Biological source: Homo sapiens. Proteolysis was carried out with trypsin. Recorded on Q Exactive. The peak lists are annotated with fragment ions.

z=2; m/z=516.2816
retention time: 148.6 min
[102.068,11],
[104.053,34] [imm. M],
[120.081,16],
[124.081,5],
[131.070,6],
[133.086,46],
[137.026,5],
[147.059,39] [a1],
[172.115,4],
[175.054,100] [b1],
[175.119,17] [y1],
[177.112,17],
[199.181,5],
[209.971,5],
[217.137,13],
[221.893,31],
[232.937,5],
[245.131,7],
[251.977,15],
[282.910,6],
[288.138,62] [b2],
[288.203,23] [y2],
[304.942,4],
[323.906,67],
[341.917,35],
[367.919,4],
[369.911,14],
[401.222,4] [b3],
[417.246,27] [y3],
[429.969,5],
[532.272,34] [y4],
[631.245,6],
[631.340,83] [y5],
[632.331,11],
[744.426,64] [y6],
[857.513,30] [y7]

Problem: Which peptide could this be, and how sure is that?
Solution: {"[Carbamyl]-MLLVDELR": "90%"}

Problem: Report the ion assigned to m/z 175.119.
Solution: The ion y1 gives the peak at m/z 175.119; it corresponds to the last residue (R), charge 1+.